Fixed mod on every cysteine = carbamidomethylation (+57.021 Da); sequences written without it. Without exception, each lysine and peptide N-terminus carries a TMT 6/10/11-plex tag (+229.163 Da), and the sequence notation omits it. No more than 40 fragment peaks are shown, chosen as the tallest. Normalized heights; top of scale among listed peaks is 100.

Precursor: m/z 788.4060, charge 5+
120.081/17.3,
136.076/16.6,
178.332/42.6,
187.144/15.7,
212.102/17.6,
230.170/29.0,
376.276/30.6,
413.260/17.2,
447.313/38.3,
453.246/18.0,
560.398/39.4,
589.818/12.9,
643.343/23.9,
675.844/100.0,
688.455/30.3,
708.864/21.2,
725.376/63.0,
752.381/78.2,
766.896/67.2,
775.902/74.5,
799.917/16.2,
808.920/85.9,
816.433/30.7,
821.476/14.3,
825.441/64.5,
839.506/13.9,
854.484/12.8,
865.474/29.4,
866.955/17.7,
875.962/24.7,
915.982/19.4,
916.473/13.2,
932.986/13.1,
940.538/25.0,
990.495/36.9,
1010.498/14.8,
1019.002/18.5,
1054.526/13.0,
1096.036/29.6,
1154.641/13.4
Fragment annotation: 230.17 = tag ion, 376.28 = y1, 413.26 = y5++, 447.31 = y2, 560.40 = y3, 589.82 = b6++, 643.34 = y9++, 675.84 = b8++, 688.46 = y4, 708.86 = y10++, 725.38 = b9++, 752.38 = y11++, 766.90 = b10-H2O++, 775.90 = b10++, 799.92 = y12-H2O++, 808.92 = y12++, 816.43 = b11-H2O++, 825.44 = b11++, 866.96 = b12-H2O++, 875.96 = b12++, 915.98 = y14++, 932.99 = b13++, 940.54 = y6, 990.50 = b14++, 1010.50 = b15-NH3++, 1019.00 = b15++, 1054.53 = b16++, 1096.04 = b17-H2O++, 1154.64 = y8
Proposed peptide: MMVDKDGDVTVTNDGATILSMMDVDHQIAK
Probability: 0.99
Next best: none found
Elemental formula: C158[13C]12H284N39[15N]3O55S4 | Calculated monoisotopic mass: 3936.9914 Da | Precursor mass error: +0.6 ppm | Bonds covered: 21 of 29 | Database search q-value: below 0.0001 | Protein's organism: Homo sapiens | Precursor neutral mass: 3936.994 Da | Order taken from the database: M1-D6, G7-D8, T17-I18, D23-V24

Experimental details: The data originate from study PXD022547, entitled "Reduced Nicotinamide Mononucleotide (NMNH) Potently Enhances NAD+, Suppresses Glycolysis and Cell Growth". Species: Homo sapiens. Recorded for this sample: material: cultured cells. Protease for the digest: trypsin. Acquisition: HCD on Orbitrap Fusion Lumos.